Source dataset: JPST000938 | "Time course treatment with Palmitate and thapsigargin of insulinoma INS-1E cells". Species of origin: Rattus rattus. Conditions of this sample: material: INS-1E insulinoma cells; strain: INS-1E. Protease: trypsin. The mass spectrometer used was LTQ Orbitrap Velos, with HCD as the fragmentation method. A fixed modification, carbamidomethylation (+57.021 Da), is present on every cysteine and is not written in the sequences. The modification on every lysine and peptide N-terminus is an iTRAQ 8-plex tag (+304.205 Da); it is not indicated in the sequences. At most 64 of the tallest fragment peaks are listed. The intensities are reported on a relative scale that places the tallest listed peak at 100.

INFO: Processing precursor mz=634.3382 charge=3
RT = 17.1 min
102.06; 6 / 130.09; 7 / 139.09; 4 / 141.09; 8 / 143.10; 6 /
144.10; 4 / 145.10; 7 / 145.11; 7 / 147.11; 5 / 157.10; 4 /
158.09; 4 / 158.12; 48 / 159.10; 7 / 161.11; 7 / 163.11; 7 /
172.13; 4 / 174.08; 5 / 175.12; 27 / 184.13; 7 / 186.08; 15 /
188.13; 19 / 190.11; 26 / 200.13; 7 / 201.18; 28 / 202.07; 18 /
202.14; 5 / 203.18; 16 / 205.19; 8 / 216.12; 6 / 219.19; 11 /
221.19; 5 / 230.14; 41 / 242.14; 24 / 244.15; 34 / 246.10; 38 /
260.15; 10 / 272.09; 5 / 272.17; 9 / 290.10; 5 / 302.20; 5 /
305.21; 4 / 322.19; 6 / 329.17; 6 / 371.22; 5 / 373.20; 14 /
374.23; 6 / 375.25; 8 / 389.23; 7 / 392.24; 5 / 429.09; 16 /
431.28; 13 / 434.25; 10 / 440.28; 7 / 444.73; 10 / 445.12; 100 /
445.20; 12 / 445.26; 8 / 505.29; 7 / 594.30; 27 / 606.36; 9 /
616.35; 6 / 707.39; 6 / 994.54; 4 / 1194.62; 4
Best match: SSDLAEEEKER
Est. probability: 90%
Modifications: only the fixed ones; Elemental formula: C65[13C]14H133N21[15N]2O30; Monoisotopic mass: 1899.9999 Da; Mass error: -3.8 ppm; Backbone bonds with an ion: 5 of 10; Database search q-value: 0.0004; Source protein: M-phase phosphoprotein 8 (Mphosph8, G3V8T1); Position in protein: 394-404; Measured neutral mass: 1899.993 Da; Residues the ladder does not order: S2-D3, A5-E6, E7-E10
Peak labels:
594.30: b(3)
175.12: y(1)
102.06: E immonium
707.39: b(4)
392.24: b(1)
305.21: whole tag
1194.62: y(7)
158.09: y(1)-NH3
994.54: y(5)